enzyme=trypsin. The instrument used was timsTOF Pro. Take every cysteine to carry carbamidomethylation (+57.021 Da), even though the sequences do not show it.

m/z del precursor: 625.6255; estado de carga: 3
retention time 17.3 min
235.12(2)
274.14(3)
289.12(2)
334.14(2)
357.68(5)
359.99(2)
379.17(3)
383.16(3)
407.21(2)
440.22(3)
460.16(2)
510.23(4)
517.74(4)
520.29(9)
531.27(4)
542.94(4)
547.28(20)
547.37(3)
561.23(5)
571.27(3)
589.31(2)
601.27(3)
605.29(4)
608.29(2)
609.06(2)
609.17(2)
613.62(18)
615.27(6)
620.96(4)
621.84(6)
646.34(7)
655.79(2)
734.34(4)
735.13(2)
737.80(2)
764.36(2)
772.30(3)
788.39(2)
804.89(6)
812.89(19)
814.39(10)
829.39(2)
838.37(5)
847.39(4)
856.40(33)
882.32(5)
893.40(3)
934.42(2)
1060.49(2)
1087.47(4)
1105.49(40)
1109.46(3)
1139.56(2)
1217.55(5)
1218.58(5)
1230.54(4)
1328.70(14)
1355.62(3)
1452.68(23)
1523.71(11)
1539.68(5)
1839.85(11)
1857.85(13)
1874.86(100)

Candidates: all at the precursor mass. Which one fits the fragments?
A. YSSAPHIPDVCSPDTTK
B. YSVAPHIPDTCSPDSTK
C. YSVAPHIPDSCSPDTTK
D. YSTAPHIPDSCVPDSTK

YSTAPHIPDSCVPDSTK (D).

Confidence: 0.99
Annotated peaks: {"y5^2": 274.14, "b3-H2O": 334.14, "y5": 547.28, "y16^3": 571.27, "b11^2": 615.27, "y6": 646.34, "y15^2": 812.89, "y16-H2O^2": 847.39, "y16^2": 856.40, "y8": 893.40, "y10-H2O": 1087.47, "y10": 1105.49, "y11": 1218.58, "y12": 1355.62, "y13": 1452.68, "y14": 1523.71, "precursor": 1874.86}